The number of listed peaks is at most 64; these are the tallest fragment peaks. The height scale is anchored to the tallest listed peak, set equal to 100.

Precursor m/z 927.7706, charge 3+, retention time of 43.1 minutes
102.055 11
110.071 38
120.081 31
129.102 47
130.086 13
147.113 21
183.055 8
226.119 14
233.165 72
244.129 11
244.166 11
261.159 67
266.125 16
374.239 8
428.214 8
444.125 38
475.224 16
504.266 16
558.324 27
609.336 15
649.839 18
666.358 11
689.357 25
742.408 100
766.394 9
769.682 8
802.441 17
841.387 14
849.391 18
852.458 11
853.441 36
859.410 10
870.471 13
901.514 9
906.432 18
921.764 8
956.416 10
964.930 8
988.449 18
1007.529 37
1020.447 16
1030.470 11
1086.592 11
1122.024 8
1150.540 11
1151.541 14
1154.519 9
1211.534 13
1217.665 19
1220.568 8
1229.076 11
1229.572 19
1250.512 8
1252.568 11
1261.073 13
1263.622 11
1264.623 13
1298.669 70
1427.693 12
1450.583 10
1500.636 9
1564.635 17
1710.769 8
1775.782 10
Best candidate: FIVDGW[Trp->Kynurenin]HEM[Oxidation]DAENPLHQPSPSLNK 85%
Modifications: oxidation to kynurenine on W6 and oxidation on M9 | Formula: C122H181N33O40S | Calculated mass: 2780.2864 Da | Precursor error: +1.3 ppm | Matched intensity: 68% | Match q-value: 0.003 | Protein's organism: Homo sapiens
Ion assignments:
102.055 11 Imm-E
110.071 38 Imm-H
120.081 31 Imm-F
129.102 47 y1-H2O
130.086 13 y1-NH3
147.113 21 y1
183.055 8 ?
226.119 14 int(QP)
233.165 72 a2
244.129 11 y2-NH3
244.166 11 ?
261.159 67 b2
266.125 16 int(HQ)
374.239 8 y3
428.214 8 ?
444.125 38 ?
475.224 16 ?
504.266 16 y9++
558.324 27 y5
609.336 15 y11++
649.839 18 ?
666.358 11 y12++
689.357 25 ?
742.408 100 y7
766.394 9 y14++
769.682 8 ?
802.441 17 ?
841.387 14 b7-H2O
849.391 18 ?
852.458 11 y8-H2O
853.441 36 y8-NH3
859.410 10 b7
870.471 13 y8
901.514 9 ?
906.432 18 parent-CH4SO+++
921.764 8 parent-H2O+++
956.416 10 b16++
964.930 8 ?
988.449 18 b8
1007.529 37 y9
1020.447 16 b17++
1030.470 11 y18++
1086.592 11 ?
1122.024 8 ?
1150.540 11 ?
1151.541 14 ?
1154.519 9 ?
1211.534 13 y21++
1217.665 19 y11
1220.568 8 ?
1229.076 11 ?
1229.572 19 ?
1250.512 8 b10
1252.568 11 b22-NH3++
1261.073 13 b22++
1263.622 11 ?
1264.623 13 ?
1298.669 70 ?
1427.693 12 ?
1450.583 10 b12
1500.636 9 b13-CH4SO
1564.635 17 b13
1710.769 8 b15-CH4SO
1775.782 10 ?

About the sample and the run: Derived from Homo sapiens. Sample conditions: material: right atrium biopsy; clinical group: mitral valve regurgitation; fraction: 8. Digestion was done with trypsin. The mass spectrometer used was Q Exactive, with HCD as the fragmentation method.